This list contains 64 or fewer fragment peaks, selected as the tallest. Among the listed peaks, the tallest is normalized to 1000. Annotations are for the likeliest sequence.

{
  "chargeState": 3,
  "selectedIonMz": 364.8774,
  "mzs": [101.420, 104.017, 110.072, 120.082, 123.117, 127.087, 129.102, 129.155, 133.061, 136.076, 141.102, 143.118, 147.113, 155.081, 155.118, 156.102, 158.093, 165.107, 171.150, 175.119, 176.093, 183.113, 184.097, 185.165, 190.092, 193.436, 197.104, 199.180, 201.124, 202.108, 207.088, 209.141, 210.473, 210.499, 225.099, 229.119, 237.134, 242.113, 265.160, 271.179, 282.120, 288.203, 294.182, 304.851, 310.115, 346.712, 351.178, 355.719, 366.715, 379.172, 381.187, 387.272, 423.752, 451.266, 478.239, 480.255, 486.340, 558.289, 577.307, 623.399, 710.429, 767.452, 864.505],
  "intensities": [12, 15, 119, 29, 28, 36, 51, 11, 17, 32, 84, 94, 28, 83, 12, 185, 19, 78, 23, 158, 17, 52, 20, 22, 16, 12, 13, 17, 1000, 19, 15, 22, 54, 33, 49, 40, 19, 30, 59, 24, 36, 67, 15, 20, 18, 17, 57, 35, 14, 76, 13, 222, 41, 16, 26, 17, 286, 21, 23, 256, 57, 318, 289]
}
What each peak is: 175.119: y1 +R, 288.203: y2 +I, 387.272: y3 +V, 486.340: y4 +V, 623.399: y5 +H, 710.429: y6 +S, 355.719: y6++, 767.452: y7 +G, 864.505: y8 +P, 229.119: b2 +DI, 158.093: y1-NH3, 271.179: y2-NH3, 346.712: y6-H2O++, 423.752: y8-H2O++, 201.124: a2, 127.087: int(PG-CO), 155.081: int(PG), 197.104: int(SH-CO), 207.088: int(SH-H2O), 209.141: int(HV-CO), 225.099: int(SH), 237.134: int(HV), 242.113: int(PGS), 282.120: int(GSH), 379.172: int(PGSH), 381.187: int(GSHV), 478.239: int(PGSHV), 577.307: int(PGSHVV), 110.072: immonium H
Best match: DIPGSHVVIR, 99%
Modified residues: none; Error: +1.5 ppm; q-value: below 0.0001; Protein: Rqc2 homolog RqcH (rqcH, O34693); Protein positions: 489-498; Order not shown by the fragments: D1-I2

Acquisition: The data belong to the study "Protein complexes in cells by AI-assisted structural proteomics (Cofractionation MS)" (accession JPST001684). Derived from Bacillus subtilis subsp. subtilis str. 168. Sample conditions: strain: 168. The peptides result from digestion with trypsin. Measurements were performed with Q Exactive as the instrument.